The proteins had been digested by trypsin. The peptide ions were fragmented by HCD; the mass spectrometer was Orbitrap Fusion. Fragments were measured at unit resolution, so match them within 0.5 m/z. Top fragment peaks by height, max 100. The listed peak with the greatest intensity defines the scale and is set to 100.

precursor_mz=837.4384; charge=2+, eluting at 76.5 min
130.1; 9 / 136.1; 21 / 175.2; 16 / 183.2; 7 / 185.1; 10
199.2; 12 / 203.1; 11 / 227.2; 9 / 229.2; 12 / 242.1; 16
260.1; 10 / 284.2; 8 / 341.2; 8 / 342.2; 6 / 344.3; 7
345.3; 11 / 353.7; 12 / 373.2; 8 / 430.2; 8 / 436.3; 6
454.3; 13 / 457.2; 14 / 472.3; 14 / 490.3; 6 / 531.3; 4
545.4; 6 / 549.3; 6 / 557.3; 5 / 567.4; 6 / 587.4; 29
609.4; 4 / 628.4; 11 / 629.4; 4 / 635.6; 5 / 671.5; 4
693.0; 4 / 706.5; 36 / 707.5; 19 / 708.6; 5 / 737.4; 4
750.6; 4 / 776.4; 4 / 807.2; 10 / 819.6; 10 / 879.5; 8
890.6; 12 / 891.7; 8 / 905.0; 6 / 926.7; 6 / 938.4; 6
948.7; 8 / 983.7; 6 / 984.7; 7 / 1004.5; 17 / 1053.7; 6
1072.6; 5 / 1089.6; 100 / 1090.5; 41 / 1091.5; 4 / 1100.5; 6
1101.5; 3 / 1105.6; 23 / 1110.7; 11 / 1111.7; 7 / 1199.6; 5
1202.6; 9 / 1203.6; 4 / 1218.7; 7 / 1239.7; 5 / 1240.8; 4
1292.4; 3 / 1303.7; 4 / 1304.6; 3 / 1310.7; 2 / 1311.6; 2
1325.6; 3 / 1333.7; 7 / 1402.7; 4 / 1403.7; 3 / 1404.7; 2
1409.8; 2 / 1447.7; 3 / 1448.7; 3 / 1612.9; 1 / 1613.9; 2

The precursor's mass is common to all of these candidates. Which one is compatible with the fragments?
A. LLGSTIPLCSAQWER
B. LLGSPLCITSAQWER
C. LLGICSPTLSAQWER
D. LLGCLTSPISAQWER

It is A, LLGSTIPLCSAQWER. b and y ions matched in the spectrum: 12 for A, 7 for B, 7 for C and 7 for D.

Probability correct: 99%
Matched peaks: 175.2 -> y1 | 490.3 -> y3 | 776.4 -> y6 | 879.5 -> y7 | 1089.6 -> y9 | 545.4 -> y9++ | 1202.6 -> y10 | 1303.7 -> y11 | 1447.7 -> y13 | 227.2 -> b2 | 284.2 -> b3 | 472.3 -> b5 | 671.5 -> y5-H2O | 1072.6 -> y9-NH3 | 454.3 -> b5-H2O | 567.4 -> b6-H2O | 199.2 -> a2 | 557.3 -> a6 | 1090.5 -> y9 isotope | 1203.6 -> y10 isotope | 1304.6 -> y11 isotope | 1448.7 -> y13 isotope